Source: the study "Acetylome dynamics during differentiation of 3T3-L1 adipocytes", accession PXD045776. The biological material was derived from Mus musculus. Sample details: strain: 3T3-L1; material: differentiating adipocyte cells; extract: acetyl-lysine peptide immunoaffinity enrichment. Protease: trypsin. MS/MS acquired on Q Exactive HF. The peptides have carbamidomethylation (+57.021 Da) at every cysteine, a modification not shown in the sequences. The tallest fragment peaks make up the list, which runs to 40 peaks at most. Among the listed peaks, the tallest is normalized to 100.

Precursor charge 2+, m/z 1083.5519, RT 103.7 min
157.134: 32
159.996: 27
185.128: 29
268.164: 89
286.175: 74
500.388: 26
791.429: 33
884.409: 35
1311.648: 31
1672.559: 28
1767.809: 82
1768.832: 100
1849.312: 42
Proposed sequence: ALTLPGSSENEYIMK(+42.01)AIMR (60%)
Peaks accounted for: 791.43: y(6); 1767.81: y(15); 884.41: y(15)^2; 185.13: b(2) +AL; 286.18: b(3) +T; 268.16: b(3)-H2O; 157.13: a(2)